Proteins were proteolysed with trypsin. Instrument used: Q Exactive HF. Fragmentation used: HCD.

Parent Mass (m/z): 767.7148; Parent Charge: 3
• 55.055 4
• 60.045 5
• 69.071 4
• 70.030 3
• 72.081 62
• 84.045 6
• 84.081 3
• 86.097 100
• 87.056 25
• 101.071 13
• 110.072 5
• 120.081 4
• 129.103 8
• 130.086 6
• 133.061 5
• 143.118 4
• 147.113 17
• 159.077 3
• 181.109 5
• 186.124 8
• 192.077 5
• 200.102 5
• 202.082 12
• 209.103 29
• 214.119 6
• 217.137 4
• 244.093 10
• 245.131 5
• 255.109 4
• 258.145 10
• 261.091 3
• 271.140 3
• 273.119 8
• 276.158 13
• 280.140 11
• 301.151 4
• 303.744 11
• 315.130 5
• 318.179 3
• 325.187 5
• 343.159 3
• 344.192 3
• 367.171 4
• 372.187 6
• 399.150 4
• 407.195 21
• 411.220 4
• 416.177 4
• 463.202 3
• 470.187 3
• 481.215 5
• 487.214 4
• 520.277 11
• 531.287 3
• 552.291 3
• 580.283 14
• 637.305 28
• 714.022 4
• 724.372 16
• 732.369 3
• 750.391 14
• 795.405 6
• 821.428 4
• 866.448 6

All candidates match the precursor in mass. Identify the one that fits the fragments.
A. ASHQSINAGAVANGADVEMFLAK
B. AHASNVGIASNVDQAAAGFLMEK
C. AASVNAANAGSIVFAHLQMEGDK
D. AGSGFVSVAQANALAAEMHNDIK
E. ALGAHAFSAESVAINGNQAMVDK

AHASNVGIASNVDQAAAGFLMEK, choice B. Ion types: b and y; matched: 2 for A, 16 for B, 1 for C, 2 for D and 2 for E.

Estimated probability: 99%
Identified fragments:
| m/z | ion |
|---|---|
| 60.045 | imm. S |
| 72.081 | imm. V |
| 84.045 | imm. E-18 |
| 84.081 | imm. K-17 |
| 86.097 | imm. L/I |
| 87.056 | imm. N |
| 101.071 | imm. Q |
| 110.072 | imm. H |
| 120.081 | imm. F |
| 129.103 | y1-18 |
| 130.086 | y1-17 |
| 147.113 | y1 |
| 159.077 | internal AS |
| 181.109 | a2 |
| 186.124 | internal NV-28 |
| 200.102 | internal QA |
| 202.082 | internal SN |
| 209.103 | b2 |
| 214.119 | internal NV |
| 217.137 | internal LM-28 |
| 244.093 | internal DQ |
| 245.131 | internal LM |
| 255.109 | internal ASN-18 |
| 258.145 | y2-18 |
| 261.091 | internal ME |
| 271.140 | internal NVG |
| 273.119 | internal ASN |
| 276.158 | y2 |
| 280.140 | b3 |
| 301.151 | internal SNV |
| 315.130 | internal DQA |
| 318.179 | internal GFL |
| 343.159 | internal VDQ |
| 367.171 | b4 |
| 372.187 | internal ASNV |
| 407.195 | y3 |
| 411.220 | b9^2+ |
| 416.177 | internal SNVD |
| 463.202 | b5-18 |
| 481.215 | b5 |
| 520.277 | y4 |
| 552.291 | b12-18^2+ |
| 580.283 | b6 |
| 637.305 | b7 |
| 724.372 | y6 |
| 732.369 | b8-18 |
| 750.391 | b8 |
| 795.405 | y7 |
| 821.428 | b9 |
| 866.448 | y8 |